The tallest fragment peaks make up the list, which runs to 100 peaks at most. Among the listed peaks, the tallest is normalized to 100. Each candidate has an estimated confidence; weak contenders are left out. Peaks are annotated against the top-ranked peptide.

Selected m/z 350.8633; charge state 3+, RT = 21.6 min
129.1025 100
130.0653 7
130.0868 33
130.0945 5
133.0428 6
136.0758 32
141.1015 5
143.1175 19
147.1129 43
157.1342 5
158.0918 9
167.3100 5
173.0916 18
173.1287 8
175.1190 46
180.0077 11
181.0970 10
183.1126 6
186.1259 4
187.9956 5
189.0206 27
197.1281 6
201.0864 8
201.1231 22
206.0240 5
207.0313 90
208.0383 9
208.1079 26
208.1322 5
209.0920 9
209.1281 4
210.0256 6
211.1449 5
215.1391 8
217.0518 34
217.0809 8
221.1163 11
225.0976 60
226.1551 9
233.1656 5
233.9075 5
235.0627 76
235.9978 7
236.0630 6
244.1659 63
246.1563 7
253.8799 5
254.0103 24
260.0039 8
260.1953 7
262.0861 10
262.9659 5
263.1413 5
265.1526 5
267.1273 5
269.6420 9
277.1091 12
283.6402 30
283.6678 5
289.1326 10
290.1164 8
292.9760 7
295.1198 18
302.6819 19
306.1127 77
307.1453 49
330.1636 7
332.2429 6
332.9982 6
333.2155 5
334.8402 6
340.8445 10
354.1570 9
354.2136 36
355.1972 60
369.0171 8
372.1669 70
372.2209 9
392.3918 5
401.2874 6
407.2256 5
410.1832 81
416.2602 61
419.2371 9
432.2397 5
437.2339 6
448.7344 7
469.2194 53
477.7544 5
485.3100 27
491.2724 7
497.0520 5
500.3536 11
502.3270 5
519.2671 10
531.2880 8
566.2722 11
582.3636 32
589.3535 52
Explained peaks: y1-H2O = 129.10 | y1-NH3 = 130.09 | y1 = 147.11 | b2 = 225.10 | y2-H2O = 226.16 | y2 = 244.17 | b5 2+ = 283.64 | b3-H2O = 354.16 | y3-H2O = 354.21 | y3-NH3 = 355.20 | b3 = 372.17 | y3 = 372.22 | b4 = 469.22 | y4 = 485.31 | b5 = 566.27 | y5 = 582.36
Match: SHFPPIQPK - 0.99
Modified residues: none
Monoisotopic mass: 1049.5658 Da
Precursor mass error: +2.1 ppm
Explained intensity: 35%
Bond coverage: 7 of 8
Source protein: Uncharacterized protein (DDB_G0267804, Q55G58)
Species: Dictyostelium discoideum

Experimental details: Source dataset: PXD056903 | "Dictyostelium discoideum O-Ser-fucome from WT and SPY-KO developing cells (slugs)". The sample was prepared from Dictyostelium discoideum. enzyme=trypsin. MS/MS on Q Exactive Plus, fragmentation by HCD.